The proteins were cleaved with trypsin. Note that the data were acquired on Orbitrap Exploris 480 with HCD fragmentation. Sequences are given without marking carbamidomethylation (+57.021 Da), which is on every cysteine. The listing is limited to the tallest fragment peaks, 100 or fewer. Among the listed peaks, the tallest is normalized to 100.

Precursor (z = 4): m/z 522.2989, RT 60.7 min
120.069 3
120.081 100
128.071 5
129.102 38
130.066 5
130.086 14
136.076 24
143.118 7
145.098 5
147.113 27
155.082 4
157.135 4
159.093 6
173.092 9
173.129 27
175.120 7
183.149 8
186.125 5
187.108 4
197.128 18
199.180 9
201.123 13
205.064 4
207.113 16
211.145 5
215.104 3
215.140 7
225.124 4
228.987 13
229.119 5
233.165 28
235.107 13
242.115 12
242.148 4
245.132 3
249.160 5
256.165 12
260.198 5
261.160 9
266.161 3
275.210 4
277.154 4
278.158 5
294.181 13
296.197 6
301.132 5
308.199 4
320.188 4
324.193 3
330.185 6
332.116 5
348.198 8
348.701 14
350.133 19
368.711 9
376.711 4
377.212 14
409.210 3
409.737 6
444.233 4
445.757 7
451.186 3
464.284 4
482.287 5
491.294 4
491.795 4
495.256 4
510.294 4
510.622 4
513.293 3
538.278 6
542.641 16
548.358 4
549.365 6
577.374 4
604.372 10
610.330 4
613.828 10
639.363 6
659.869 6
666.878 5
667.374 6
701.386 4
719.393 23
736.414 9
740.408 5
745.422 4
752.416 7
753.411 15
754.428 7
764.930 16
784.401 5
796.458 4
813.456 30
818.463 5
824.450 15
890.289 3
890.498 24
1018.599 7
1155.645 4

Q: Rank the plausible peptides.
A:
* IFSLPPIYHKPSELGLFK, probability 99%

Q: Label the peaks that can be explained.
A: {"imm. F": 120.081, "y1-H2O": 129.102, "y1-NH3": 130.086, "imm. Y": 136.076, "y1": 147.113, "a2": 233.165, "b2": 261.160, "y2-NH3": 277.154, "y2": 294.181, "LPP internal": 308.199, "b3-H2O": 330.185, "b3": 348.198, "y8²⁺": 445.757, "y4": 464.284, "y13³⁺": 510.294, "y14³⁺": 542.641, "y5": 577.374, "PIYHK internal": 639.363, "y11²⁺": 659.869, "PPIYHK internal": 736.414, "y13²⁺": 764.930, "y14²⁺": 813.456, "y8": 890.498, "y9": 1018.599, "y10": 1155.645}

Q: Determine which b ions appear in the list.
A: b2 and b3.

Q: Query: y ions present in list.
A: y1, y2, y4, y5, y8, y9, y10, y11, y13 and y14.